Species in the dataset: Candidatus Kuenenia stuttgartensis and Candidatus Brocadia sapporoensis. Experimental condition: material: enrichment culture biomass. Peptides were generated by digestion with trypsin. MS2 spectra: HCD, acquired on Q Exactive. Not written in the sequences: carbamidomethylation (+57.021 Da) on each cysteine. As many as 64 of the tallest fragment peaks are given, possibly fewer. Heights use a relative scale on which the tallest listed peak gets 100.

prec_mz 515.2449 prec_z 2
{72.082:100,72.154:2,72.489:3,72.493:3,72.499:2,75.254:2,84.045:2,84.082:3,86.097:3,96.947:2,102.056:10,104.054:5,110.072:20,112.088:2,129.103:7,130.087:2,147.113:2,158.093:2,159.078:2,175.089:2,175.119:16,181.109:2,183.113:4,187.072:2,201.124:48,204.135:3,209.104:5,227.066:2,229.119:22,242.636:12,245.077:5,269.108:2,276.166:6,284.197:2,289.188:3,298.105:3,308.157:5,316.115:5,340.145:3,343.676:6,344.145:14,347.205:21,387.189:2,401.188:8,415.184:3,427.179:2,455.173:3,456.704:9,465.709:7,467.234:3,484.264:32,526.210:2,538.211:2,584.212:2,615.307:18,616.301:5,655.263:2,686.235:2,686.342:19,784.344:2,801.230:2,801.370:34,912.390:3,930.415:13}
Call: VEDAMHATR - 0.99
Modifications: none
Chemical formula: C41H68N14O15S
Calculated mass: 1028.4709 Da
Precursor error: +4.2 ppm
Matched intensity: 88%
Cleavages seen: 8 of 8
Source protein: Chaperonin GroEL (groEL, Q1PZK4)
Taxon: Kuenenia stuttgartiensis
Precursor neutral mass: 1028.475 Da
Order taken from the database: none
Fragment ions: 72.082 (imm V) | 84.045 (imm E-H2O) | 102.056 (imm E) | 104.054 (imm M) | 110.072 (imm H) | 112.088 (imm R-NH3) | 158.093 (y1-NH3) | 159.078 (int. DA-CO) | 175.119 (y1) | 181.109 (int. HA-CO) | 187.072 (int. DA) | 201.124 (a2) | 209.104 (int. HA) | 227.066 (int. ED-H2O) | 229.119 (b2) | 242.636 (y4++) | 245.077 (int. ED) | 269.108 (int. MH) | 276.166 (y2) | 298.105 (int. EDA-H2O) | 308.157 (y5++) | 316.115 (int. EDA) | 340.145 (int. AMH) | 343.676 (y6++) | 344.145 (b3) | 347.205 (y3) | 387.189 (a4) | 401.188 (y7++) | 415.184 (b4) | 455.173 (int. DAMH) | 456.704 (y8-H2O++) | 465.709 (y8++) | 467.234 (y4-NH3) | 484.264 (y4) | 615.307 (y5) | 686.342 (y6) | 784.344 (y7-NH3) | 801.370 (y7) | 930.415 (y8)